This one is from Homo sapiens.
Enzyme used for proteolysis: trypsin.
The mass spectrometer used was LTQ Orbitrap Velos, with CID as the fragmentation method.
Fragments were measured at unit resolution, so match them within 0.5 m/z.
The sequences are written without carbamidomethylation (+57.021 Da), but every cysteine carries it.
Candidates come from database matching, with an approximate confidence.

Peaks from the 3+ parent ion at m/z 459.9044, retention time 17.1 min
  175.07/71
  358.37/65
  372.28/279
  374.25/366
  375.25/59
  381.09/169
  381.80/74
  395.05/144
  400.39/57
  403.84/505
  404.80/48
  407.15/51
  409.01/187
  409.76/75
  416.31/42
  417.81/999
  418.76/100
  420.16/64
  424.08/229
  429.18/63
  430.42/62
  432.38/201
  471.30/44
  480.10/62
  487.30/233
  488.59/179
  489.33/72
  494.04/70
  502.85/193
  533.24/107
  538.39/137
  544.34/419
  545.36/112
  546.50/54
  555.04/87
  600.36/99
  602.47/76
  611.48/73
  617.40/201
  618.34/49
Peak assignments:
175.07 y1
374.25 y3
375.25 y3 M+1
409.01 b7-H2O++
417.81 b7++
471.30 b4
487.30 y4
538.39 b10++
544.34 y5
545.36 y5 M+1
555.04 y10++
600.36 b5
611.48 y11++
Peptide call: RLSNEN[-17.0265]HGIAQR, 0.70